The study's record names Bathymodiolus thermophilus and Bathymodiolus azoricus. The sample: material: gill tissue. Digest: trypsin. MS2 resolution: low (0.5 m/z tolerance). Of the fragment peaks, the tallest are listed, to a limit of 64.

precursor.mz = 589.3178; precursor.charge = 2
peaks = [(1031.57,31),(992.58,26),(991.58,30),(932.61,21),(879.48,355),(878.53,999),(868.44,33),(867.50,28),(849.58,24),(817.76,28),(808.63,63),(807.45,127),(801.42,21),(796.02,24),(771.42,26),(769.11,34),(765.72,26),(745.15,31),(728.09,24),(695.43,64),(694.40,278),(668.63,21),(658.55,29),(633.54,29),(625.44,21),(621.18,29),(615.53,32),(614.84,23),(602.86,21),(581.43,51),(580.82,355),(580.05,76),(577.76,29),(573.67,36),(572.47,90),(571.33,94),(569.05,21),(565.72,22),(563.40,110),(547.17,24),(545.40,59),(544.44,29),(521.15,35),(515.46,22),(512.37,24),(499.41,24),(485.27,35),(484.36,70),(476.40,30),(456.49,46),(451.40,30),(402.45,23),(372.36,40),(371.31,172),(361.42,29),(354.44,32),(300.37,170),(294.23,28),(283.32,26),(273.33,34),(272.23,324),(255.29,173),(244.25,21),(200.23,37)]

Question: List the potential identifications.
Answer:
- WIALMSDLTK, confident, 99%

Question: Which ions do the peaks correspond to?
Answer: 272.23: a2, 300.37: b2, 361.42: y3, 371.31: b3, 372.36: b3 isotope, 476.40: y4, 484.36: b4, 545.40: y5-H2O, 563.40: y5, 615.53: b5, 694.40: y6, 695.43: y6 isotope, 807.45: y7, 808.63: y7 isotope, 878.53: y8, 879.48: y8 isotope, 991.58: y9, 1031.57: b9

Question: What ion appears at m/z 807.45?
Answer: The peak at m/z 807.45 is the ion y7, which here means the last 7 residues (LMSDLTK), charge 1+.

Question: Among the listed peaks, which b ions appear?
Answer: b2, b3, b4, b5 and b9.

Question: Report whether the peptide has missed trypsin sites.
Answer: No missed cleavages.